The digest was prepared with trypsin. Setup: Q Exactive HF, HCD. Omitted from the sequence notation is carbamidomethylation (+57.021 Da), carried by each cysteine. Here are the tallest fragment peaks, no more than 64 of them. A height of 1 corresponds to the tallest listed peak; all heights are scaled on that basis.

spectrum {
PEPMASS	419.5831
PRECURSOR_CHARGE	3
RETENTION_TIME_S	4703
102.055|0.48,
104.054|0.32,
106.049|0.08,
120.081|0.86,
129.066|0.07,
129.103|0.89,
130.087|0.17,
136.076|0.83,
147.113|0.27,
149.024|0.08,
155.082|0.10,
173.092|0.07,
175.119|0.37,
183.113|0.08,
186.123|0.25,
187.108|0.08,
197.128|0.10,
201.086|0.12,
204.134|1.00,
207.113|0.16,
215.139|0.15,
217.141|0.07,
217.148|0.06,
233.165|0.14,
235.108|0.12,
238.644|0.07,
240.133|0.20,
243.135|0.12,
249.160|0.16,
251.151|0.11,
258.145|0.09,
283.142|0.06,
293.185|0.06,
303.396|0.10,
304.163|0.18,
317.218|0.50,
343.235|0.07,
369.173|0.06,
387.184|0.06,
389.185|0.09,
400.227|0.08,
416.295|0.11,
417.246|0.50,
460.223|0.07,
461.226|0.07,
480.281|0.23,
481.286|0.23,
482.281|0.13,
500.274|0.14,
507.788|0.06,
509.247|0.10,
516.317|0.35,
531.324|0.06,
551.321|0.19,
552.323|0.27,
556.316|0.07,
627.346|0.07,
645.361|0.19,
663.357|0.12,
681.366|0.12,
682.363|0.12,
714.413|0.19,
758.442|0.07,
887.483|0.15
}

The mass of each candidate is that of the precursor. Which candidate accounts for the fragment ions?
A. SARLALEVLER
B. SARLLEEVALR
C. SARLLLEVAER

SARLALEVLER, listed as A.

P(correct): 0.99
What each peak is:
- Imm-E, 102.055
- y1, 175.119
- y2, 304.163
- y3, 417.246
- b5-H2O, 481.286
- y4, 516.317
- y5-H2O, 627.346
- y5, 645.361
- y6, 758.442
Further peaks fit a co-eluting peptide: MKEIAEAYLGK, 3+, precursor 418.22. Ions: y1 147.113, y2 204.134, y3 317.218, b3 389.185, y4 480.281, y5 551.321